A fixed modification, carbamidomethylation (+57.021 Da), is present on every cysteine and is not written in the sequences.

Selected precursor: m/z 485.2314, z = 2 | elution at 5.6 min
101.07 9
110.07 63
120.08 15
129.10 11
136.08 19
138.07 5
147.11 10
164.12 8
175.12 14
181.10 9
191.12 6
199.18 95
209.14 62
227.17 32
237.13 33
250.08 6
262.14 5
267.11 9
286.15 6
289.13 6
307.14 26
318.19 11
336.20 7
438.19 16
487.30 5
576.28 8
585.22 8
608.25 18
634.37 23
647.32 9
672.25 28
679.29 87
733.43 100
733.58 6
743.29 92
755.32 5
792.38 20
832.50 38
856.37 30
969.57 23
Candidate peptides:
* LLASM(+15.99)MCK, probability 90%
* LLASMM(+15.99)CK, probability 10%
Positional isomers that this scan does not fully resolve.
Elemental formula: C39H72N10O12S3
Monoisotopic mass: 968.4493 Da
Precursor mass error: -1.1 ppm
Intensity explained: 49%
Interpreted peaks for the leading candidate: 129.10 is y1-H2O, 147.11 is y1, 199.18 is a2, 227.17 is b2, 289.13 is y2-H2O, 307.14 is y2, 438.19 is y3, 585.22 is y4, 608.25 is y5-CH4SO, 672.25 is y5, 679.29 is y6-CH4SO, 743.29 is y6, 792.38 is y7-CH4SO, 856.37 is y7

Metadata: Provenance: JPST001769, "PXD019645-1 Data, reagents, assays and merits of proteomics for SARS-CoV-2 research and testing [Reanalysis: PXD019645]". Peptides were produced with trypsin as the protease. Instrument: Orbitrap Fusion Lumos.